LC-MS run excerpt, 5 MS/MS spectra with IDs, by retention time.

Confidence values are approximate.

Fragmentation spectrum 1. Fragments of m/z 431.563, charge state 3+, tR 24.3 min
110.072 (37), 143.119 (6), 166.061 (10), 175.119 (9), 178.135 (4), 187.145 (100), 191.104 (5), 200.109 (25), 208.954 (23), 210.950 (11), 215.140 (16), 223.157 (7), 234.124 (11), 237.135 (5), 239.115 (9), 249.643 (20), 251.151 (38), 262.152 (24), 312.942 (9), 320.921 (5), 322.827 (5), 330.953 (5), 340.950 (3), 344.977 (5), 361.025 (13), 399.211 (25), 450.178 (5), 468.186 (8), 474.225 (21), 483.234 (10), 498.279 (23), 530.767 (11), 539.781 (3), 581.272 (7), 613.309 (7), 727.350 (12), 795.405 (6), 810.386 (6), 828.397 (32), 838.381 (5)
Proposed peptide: TILHTNDVHSR, almost certain
Matched intensity: 78%; Neutral mass: 1291.667 Da
What each peak is: 110.072 [immonium H], 175.119 [y1], 187.145 [a2], 191.104 [y3-H2O 2+], 200.109 [y3 2+], 215.140 [b2], 223.157 [int. LH-CO], 237.135 [int. VH], 239.115 [int. HT], 249.643 [y4 2+], 251.151 [int. LH], 262.152 [y2], 399.211 [y3], 468.186 [int. HTND], 474.225 [y8-H2O 2+], 483.234 [y8 2+], 498.279 [y4], 530.767 [y9-H2O 2+], 613.309 [y5], 727.350 [y6], 795.405 [b7], 810.386 [y7-H2O], 828.397 [y7]

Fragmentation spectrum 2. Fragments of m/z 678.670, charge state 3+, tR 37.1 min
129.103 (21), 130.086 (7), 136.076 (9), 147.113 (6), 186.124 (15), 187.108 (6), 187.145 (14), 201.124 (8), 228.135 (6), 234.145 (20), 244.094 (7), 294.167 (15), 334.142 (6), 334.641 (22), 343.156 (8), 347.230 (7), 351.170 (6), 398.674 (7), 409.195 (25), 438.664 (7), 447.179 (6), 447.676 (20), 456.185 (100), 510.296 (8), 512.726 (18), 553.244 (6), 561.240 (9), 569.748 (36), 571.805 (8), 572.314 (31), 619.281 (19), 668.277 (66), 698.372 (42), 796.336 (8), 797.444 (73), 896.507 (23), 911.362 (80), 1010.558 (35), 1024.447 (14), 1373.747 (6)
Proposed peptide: RHDSGDQDINVVSTYISK, almost certain
Matched intensity: 88%; Neutral mass: 2032.988 Da
What each peak is: 129.103 [y1-H2O], 130.086 [y1-NH3], 136.076 [immonium Y], 147.113 [y1], 187.108 [int. VS], 201.124 [int. IS], 228.135 [int. IN], 234.145 [y2], 244.094 [int. DQ], 294.167 [b2], 334.641 [b6 2+], 347.230 [y3], 398.674 [b7 2+], 409.195 [b3], 447.179 [b8-H2O 2+], 447.676 [b8-NH3 2+], 456.185 [b8 2+], 510.296 [y4], 512.726 [b9 2+], 553.244 [b5], 561.240 [b10-NH3 2+], 569.748 [b10 2+], 619.281 [b11 2+], 668.277 [b6], 698.372 [y6], 796.336 [b7], 797.444 [y7], 896.507 [y8], 911.362 [b8], 1010.558 [y9], 1024.447 [b9]

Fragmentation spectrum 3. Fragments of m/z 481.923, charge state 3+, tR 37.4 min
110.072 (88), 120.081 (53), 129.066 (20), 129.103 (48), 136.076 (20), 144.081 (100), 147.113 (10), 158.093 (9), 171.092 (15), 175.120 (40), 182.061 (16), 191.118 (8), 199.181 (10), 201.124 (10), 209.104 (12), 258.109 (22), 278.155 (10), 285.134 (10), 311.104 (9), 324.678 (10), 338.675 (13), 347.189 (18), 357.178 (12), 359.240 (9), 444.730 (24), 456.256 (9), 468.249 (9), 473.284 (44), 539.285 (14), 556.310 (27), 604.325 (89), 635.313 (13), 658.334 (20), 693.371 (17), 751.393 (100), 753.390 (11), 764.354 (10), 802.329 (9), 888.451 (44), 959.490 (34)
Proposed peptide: KGAEVAHFMNALR, almost certain
Matched intensity: 70%; Neutral mass: 1442.747 Da
What each peak is: 110.072 [immonium H], 120.081 [immonium F], 129.066 [int. GA], 158.093 [y1-NH3], 175.120 [y1], 209.104 [int. AH], 258.109 [int. GAE], 285.134 [int. HF], 338.675 [b7-NH3 2+], 347.189 [b7 2+], 357.178 [int. GAEV], 359.240 [y3], 444.730 [y7 2+], 456.256 [y4-NH3], 468.249 [b5-NH3], 473.284 [y4], 539.285 [b6-NH3], 556.310 [b6], 604.325 [y5], 658.334 [y12 2+], 693.371 [b7], 751.393 [y6], 888.451 [y7], 959.490 [y8]

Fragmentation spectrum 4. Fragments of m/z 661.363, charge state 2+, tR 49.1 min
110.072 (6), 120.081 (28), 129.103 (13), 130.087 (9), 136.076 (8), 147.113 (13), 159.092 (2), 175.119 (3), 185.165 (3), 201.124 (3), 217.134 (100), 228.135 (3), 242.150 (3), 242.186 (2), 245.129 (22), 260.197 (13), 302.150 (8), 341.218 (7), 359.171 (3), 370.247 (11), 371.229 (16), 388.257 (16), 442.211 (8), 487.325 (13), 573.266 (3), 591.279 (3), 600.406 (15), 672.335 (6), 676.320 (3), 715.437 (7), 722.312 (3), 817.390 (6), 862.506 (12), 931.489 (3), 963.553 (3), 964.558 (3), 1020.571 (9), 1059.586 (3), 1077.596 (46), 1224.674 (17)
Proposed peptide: PFGGTFDLVQLK, almost certain
Matched intensity: 90%; Neutral mass: 1320.711 Da
What each peak is: 120.081 [immonium F], 129.103 [y1-H2O], 130.087 [y1-NH3], 147.113 [y1], 217.134 [a2], 228.135 [int. VQ], 242.150 [int. QL], 242.186 [y2-H2O], 245.129 [b2], 260.197 [y2], 302.150 [b3], 341.218 [int. LVQ], 359.171 [b4], 370.247 [y3-H2O], 371.229 [y3-NH3], 388.257 [y3], 442.211 [b5-H2O], 487.325 [y4], 600.406 [y5], 715.437 [y6], 722.312 [b7], 817.390 [b8-H2O], 862.506 [y7], 963.553 [y8], 964.558 [y8 iso1], 1020.571 [y9], 1059.586 [y10-H2O], 1077.596 [y10], 1224.674 [y11]

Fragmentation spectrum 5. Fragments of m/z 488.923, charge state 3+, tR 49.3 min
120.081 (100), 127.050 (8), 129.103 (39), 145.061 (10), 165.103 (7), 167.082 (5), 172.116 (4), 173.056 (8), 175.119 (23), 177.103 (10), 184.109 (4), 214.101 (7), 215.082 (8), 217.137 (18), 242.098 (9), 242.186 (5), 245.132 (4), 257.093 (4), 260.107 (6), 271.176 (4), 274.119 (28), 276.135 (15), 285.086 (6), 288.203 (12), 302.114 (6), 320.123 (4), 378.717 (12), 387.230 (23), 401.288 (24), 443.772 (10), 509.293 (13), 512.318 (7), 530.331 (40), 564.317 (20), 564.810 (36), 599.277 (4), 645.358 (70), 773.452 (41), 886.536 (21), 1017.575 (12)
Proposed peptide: DGFQMIKDELLR, almost certain
Matched intensity: 79%; Neutral mass: 1463.747 Da
What each peak is: 120.081 [immonium F], 145.061 [a2], 173.056 [b2], 175.119 [y1], 217.137 [int. MI-CO], 242.186 [int. IK], 245.132 [int. MI], 260.107 [int. QM], 271.176 [y2-NH3], 276.135 [int. FQ], 288.203 [y2], 302.114 [b3-H2O], 320.123 [b3], 378.717 [y6-NH3 2+], 387.230 [y6 2+], 401.288 [y3], 443.772 [y7 2+], 509.293 [y8 2+], 512.318 [y4-H2O], 530.331 [y4], 564.317 [y9-H2O 2+], 564.810 [y9-NH3 2+], 645.358 [y5], 773.452 [y6], 886.536 [y7], 1017.575 [y8]

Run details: Sample organism: Homo sapiens. The method of fragmentation was HCD.